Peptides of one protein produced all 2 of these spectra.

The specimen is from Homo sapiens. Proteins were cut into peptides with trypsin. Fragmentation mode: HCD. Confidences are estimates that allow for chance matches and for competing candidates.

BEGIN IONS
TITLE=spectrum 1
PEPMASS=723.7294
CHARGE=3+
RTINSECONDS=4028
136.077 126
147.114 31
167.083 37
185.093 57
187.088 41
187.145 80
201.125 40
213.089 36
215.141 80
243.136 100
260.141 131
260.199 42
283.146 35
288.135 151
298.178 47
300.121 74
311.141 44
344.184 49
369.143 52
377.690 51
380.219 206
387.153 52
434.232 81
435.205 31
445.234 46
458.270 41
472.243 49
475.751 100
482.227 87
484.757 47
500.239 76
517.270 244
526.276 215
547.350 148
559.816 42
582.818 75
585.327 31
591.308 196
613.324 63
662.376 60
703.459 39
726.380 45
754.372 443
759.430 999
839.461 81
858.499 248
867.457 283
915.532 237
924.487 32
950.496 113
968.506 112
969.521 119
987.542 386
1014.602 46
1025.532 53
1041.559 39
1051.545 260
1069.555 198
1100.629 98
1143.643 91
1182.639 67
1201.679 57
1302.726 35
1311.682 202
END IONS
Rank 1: RTWFYITTIEVPDSSILK [very high, 99%]
Marked peaks: 136.077: immonium Y | 147.114: y1 | 185.093: int. PD-CO | 187.145: y3^2 | 201.125: int. SI | 213.089: int. PD | 215.141: int. IT | 243.136: int. IE | 260.141: int. TW-CO | 260.199: y2 | 283.146: int. FY-CO | 288.135: int. TW | 300.121: int. PDS | 311.141: int. FY | 344.184: int. TIE | 377.690: b5^2 | 380.219: y7^2 | 387.153: int. PDSS | 434.232: b6^2 | 435.205: int. TWF | 445.234: int. TTIE | 475.751: b7-H2O^2 | 484.757: b7^2 | 500.239: int. PDSSI | 526.276: b8-H2O^2 | 547.350: y5 | 582.818: b9-H2O^2 | 591.308: b4 | 613.324: int. PDSSIL | 662.376: y6 | 726.380: a5 | 754.372: b5 | 759.430: y7 | 839.461: a6 | 858.499: y8 | 867.457: b6 | 950.496: b7-H2O | 968.506: b7 | 987.542: y9 | 1041.559: a8 | 1051.545: b8-H2O | 1069.555: b8 | 1100.629: y10 | 1182.639: b9 | 1201.679: y11 | 1302.726: y12 | 1311.682: b10

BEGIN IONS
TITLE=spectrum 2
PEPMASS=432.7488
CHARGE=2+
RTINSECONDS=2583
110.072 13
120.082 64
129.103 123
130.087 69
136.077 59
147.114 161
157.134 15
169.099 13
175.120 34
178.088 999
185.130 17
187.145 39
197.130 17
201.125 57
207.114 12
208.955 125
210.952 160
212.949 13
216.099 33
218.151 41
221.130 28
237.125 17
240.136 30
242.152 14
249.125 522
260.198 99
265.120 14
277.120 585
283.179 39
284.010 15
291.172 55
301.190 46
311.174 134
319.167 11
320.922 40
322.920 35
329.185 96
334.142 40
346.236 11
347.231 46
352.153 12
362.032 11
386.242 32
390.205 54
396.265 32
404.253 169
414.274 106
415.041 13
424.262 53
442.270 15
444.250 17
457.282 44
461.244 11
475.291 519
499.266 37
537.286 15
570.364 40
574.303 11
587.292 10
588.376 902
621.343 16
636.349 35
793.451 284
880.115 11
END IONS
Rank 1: (ac)-AYLAGSIK [very high, 99%]
Marked peaks: 129.103: y1-H2O | 130.087: y1-NH3 | 136.077: immonium Y | 147.114: y1 | 157.134: int. LA-CO | 185.130: int. LA | 201.125: int. SI | 216.099: int. AGS | 242.152: int. LAG | 249.125: a2 | 260.198: y2 | 277.120: b2 | 329.185: int. LAGS | 347.231: y3 | 386.242: y4-H2O | 390.205: b3 | 404.253: y4 | 457.282: y5-H2O | 461.244: b4 | 475.291: y5 | 570.364: y6-H2O | 587.292: b6-H2O | 588.376: y6

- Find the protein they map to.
  DENN domain-containing protein 10 (DENND10, Q8TCE6).

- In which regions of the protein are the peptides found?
  RTWFYITTIEVPDSSILK (66-83), AYLAGSIK (153-160).

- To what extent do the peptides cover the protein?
  The covered part amounts to 26 of 357 residues (7%).